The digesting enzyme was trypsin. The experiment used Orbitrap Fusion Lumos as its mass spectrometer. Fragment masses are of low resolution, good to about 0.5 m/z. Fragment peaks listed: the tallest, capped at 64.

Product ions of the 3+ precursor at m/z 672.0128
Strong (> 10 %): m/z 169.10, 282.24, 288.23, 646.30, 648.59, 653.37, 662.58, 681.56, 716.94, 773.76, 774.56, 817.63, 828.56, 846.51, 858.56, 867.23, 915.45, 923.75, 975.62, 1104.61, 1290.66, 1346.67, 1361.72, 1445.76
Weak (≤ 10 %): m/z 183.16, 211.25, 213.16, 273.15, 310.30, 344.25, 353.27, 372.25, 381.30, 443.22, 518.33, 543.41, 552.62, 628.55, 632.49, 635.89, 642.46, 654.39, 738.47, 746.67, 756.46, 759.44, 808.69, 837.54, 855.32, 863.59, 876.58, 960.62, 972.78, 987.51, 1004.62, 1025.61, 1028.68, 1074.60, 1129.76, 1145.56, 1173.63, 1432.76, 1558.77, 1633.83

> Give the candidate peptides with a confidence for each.
APIVSNAAWEESLKDDIR
Conf.: confident, 99%
Lower-ranked matches: -

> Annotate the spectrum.
169.10 b2+, 282.24 b3+, 288.23 y2+, 353.27 a4+, 381.30 b4+, 518.33 y4+, 646.30 y5+, 648.59 y17+++, 653.37 b7+, 654.39 b7+ M+1, 681.56 y11++, 716.94 y12++, 759.44 y6+, 773.76 y13++, 817.63 y14++, 828.56 y7-H2O+, 846.51 y7+, 867.23 y15++, 923.75 y16++, 975.62 y8+, 1104.61 y9+, 1290.66 y10+, 1361.72 y11+, 1432.76 y12+, 1633.83 y14+

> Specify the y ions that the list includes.
y2, y4, y5, y6, y7, y8, y9, y10, y11, y12, y13, y14, y15, y16 and y17.

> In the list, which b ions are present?
b2, b3, b4 and b7.

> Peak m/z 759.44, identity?
m/z 759.44 is due to y6+, that is, the last 6 residues (LKDDIR), charge 1+.

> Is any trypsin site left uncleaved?
Yes, 1: after K14.